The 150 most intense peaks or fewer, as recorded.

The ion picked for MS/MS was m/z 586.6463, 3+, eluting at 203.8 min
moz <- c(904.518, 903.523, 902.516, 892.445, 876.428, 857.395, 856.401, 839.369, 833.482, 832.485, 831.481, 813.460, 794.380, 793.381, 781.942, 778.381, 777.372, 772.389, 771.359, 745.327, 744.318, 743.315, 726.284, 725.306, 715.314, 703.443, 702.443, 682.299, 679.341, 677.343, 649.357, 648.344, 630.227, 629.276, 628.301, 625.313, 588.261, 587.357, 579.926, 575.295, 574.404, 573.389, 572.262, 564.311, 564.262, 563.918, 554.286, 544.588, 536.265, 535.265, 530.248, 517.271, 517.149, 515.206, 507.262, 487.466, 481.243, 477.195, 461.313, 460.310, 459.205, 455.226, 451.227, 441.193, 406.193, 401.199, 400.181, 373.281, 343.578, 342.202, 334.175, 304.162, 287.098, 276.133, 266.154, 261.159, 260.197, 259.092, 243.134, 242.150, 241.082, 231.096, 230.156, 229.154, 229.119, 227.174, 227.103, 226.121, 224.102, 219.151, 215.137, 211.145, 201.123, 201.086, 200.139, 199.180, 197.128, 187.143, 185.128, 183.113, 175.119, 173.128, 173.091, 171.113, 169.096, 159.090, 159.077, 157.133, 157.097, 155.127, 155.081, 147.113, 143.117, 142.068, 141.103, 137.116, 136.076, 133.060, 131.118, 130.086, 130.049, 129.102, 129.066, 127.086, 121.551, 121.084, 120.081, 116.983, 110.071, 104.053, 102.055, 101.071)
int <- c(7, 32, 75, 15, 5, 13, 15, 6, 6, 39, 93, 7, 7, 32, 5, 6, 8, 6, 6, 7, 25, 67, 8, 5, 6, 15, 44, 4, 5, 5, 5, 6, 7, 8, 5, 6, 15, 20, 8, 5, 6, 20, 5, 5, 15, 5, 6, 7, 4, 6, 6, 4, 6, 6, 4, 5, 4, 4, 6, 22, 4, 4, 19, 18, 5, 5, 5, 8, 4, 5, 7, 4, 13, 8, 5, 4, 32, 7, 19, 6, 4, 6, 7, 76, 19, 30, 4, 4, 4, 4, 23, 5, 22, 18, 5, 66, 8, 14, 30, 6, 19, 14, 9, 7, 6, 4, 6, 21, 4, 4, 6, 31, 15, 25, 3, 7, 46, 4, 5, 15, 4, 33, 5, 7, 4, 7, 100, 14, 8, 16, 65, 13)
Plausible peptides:
1. LLDDN[Deamidated]GNIAEELSILK (very strong)
Calculated monoisotopic mass: 1756.9095 Da
Backbone bonds with an ion: 13 of 15
Protein's organism: Homo sapiens
Ion assignments:
ion	m/z
E immonium	102.055
y1-H2O	129.102
y1-NH3	130.086
y1	147.113
y3++	187.143
a2	199.180
b2	227.174
y2	260.197
int. N[Deamidated]GN	287.098
b3	342.202
y3	373.281
int. N[Deamidated]GNI	400.181
int. EELS	459.205
y4	460.310
y4 isotope	461.313
b5	572.262
y5	573.389
b6	629.276
y6	702.443
y6 isotope	703.443
b7-H2O	725.306
b7-NH3	726.284
b7	743.315
b7 isotope	744.318
b7 2nd isotope	745.327
y7-H2O	813.460
y7	831.481
y7 isotope	832.485
y7 2nd isotope	833.482
b8-NH3	839.369
b8	856.401
y8	902.516
y8 isotope	903.523

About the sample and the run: In terms of species, the sample is from Homo sapiens. Sample details: material: breast tumour tissue (FFPE) spiked with super-SILAC mix. Peptides were generated by digestion with trypsin. Ions fragmented via HCD.